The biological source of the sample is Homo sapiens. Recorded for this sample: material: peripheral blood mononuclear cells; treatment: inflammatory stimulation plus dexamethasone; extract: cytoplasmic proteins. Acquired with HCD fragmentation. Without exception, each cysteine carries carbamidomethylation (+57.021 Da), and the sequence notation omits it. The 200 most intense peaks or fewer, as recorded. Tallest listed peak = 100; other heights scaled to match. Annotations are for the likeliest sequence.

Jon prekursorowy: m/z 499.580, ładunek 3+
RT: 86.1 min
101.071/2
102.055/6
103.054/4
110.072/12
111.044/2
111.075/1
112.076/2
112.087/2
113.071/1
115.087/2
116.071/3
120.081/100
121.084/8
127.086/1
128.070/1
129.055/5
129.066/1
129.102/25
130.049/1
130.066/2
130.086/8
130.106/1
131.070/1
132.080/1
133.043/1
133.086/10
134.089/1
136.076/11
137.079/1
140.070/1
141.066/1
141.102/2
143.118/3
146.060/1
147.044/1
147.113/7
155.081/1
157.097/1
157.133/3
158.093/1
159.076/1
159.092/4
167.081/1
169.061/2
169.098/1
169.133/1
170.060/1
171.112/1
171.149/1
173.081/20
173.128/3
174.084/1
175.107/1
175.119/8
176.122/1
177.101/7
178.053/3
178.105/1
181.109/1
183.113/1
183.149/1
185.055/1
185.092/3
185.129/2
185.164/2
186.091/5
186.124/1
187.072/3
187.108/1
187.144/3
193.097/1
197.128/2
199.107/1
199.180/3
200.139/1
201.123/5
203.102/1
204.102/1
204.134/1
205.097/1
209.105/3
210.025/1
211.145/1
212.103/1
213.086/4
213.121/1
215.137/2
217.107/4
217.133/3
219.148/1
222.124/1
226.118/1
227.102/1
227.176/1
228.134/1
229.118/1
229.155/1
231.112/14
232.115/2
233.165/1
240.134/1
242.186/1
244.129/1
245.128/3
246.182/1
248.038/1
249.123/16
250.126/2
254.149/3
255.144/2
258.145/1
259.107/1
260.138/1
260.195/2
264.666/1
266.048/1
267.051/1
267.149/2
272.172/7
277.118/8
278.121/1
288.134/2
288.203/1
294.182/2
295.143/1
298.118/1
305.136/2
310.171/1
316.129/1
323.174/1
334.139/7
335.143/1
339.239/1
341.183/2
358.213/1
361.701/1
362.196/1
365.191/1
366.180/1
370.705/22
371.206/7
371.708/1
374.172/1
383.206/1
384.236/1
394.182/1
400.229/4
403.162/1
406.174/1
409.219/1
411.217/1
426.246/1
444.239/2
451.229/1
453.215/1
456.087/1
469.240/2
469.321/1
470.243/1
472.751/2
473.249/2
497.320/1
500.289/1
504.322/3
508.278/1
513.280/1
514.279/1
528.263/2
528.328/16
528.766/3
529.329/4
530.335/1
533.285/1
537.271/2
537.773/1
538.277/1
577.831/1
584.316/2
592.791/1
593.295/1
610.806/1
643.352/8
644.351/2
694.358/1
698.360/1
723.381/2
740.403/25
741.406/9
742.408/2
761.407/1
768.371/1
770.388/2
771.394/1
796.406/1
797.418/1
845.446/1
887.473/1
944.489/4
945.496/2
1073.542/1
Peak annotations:
175.119: y1 +R
272.172: y2 +P
400.229: y3 +Q
528.328: y4 +K
264.666: y4(2+)
643.352: y5 +D
740.403: y6 +P
370.705: y6(2+)
887.473: y7 +F
444.239: y7(2+)
944.489: y8 +G
472.751: y8(2+)
1073.542: y9 +E
537.271: y9(2+)
610.806: y10(2+) +F
277.118: b2 +EF
158.093: y1-17
255.144: y2-17
383.206: y3-17
723.381: y6-17
361.701: y6-18(2+)
362.196: y6-17(2+)
528.263: y9-18(2+)
259.107: b2-18
406.174: b3-18
102.055: a1
249.123: a2
159.076: int(EG-28)
169.061: int(EG-18)
177.101: int(GF-28)
185.092: int(PD-28)
187.072: int(EG)
205.097: int(GF)
213.086: int(PD)
217.133: int(FP-28)
226.118: int(QP)
244.129: int(DK)
245.128: int(FP)
267.149: int(FF-28)
295.143: int(FF)
316.129: int(FEG-18)
334.139: int(FEG)
341.183: int(PDK)
469.240: int(PDKQ)
101.071: Q immonium
112.087: R-17 immonium
120.081: F immonium
121.084: F immonium+i
176.122: y1+i
178.105: int(GF-28)+i
250.126: a2+i
278.121: b2+i
335.143: int(FEG)+i
371.206: y6(2+)+i
371.708: y6(2+)+2i
470.243: int(PDKQ)+i
473.249: y8(2+)+i
528.766: y9-18(2+)+i
529.329: y4+i
530.335: y4+2i
537.773: y9(2+)+i
538.277: y9(2+)+2i
644.351: y5+i
741.406: y6+i
742.408: y6+2i
945.496: y8+i
Likeliest peptide: EFFEGFPDKQPR
Confidence: 0.99
Modifications: none
Molecular formula: C70H97N17O20
Share of listed intensity explained: 56%
Precursor neutral mass: 1495.718 Da